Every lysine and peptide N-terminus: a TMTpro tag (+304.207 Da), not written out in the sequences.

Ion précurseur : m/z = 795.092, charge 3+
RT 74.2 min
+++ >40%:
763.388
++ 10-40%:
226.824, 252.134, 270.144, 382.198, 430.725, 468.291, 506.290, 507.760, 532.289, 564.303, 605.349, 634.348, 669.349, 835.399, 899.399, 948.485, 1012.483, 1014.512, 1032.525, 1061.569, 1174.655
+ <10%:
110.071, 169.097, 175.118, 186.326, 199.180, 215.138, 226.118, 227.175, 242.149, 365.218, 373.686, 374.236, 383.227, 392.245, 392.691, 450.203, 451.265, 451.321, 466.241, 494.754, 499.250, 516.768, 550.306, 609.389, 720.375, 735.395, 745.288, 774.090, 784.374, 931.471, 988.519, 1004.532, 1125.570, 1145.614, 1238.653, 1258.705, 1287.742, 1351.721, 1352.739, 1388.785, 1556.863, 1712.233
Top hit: SNQEPATILLIDDHPM(ox)LR - 99%
Calculated mass: 2382.2538 Da
Intensity explained: 74%
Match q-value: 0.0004
Precursor neutral mass: 2382.254 Da
Stretches of unproven order: P5-A6, P15-L17
Peak labels:
  763.388 b4
  252.134 int PAT-H2O
  605.349 y5-CH4SO
  1014.512 b7-H2O
  669.349 y5
  634.348 b3
  948.485 y8-CH4SO
  1061.569 y9-CH4SO
  1174.655 y10-CH4SO
  835.399 y7-CH4SO
  468.291 y4-CH4SO
  532.289 y4
  1032.525 b7
  270.144 int PAT
  1012.483 y8
  899.399 y7
  506.290 b2
  931.471 b6
  784.374 y6
  735.395 a4
  720.375 y6-CH4SO
  1125.570 y9
  1238.653 y10
  1145.614 b8
  169.097 int PA
  1388.785 y12-CH4SO
  1287.742 y11-CH4SO
  392.245 b1
  383.227 int PATI
  199.180 int IL-CO
  110.071 imm H
  392.691 y6^2
  215.138 int TI
  227.175 int IL
  450.203 y7^2
  175.118 y1
  1004.532 a7

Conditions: Peptides were generated by digestion with trypsin. The instrument used was Orbitrap Fusion Lumos.